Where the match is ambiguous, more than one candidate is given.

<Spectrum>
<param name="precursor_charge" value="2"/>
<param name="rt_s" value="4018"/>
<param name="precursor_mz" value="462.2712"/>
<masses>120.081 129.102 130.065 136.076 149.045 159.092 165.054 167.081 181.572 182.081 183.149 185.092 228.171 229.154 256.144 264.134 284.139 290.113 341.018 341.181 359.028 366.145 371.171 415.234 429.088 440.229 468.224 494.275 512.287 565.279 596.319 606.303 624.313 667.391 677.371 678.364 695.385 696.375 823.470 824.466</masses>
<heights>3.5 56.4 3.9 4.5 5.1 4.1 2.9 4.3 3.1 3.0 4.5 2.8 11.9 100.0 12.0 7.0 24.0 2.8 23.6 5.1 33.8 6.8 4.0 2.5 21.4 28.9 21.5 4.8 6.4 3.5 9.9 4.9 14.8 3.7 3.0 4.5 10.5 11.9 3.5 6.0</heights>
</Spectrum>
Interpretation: VKPSPWPL
Probability: 0.99
Mods: none
Chemical formula: C46H70N10O10
Calculated mass: 922.5276 Da
Precursor error: +0.2 ppm
Explained intensity: 40%
Backbone bonds with an ion: 5 of 7
Organism: Homo sapiens
Measured neutral mass: 922.528 Da
Cleavage: one end was not made by the enzyme
Annotated peaks: 159.092 -> imm(W) | 228.171 -> b2 | 229.154 -> y2 | 371.171 -> int(SPW) | 415.234 -> y3 | 468.224 -> int(PSPW) | 494.275 -> y4-H2O | 512.287 -> y4 | 565.279 -> int(PSPWP) | 667.391 -> a6 | 677.371 -> b6-H2O | 678.364 -> b6-NH3 | 695.385 -> b6 | 696.375 -> y6 | 824.466 -> y7

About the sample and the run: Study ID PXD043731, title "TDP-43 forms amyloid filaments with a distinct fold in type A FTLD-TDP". Biological source: Homo sapiens. Digestion was done with chymotrypsin. MS2 spectra: HCD, acquired on Orbitrap Eclipse.